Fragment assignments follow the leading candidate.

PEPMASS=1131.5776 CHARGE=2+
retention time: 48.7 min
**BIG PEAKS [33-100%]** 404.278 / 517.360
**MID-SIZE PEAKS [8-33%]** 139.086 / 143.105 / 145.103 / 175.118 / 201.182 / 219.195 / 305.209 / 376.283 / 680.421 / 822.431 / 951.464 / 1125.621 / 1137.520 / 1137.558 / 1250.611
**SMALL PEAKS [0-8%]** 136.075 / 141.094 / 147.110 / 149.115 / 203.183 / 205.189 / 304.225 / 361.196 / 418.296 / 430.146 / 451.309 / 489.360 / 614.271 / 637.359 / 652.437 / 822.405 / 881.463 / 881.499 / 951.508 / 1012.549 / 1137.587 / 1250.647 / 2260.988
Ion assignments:
mz,ion
136.075,immonium Y
175.118,y1
305.209,intact tag
361.196,y2
376.283,a1
404.278,b1
517.360,b2
652.437,a3
680.421,b3
881.499,b5
951.464,y7
1125.621,b7
1137.520,y9
1250.611,y10
Proposed sequence: [iTRAQ8plex]-VLYSNMLGEENAYLWR (0.99)
Formula: C96[13C]7H156N25[15N]O29S; Share of listed intensity explained: 62%; Cleavages seen: 9 of 15; Taxon: Felis catus

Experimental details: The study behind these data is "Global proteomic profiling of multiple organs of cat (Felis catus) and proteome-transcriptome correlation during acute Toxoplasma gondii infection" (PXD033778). The specimen is from Felis catus. Digest: trypsin. The measurements were made on TripleTOF 5600.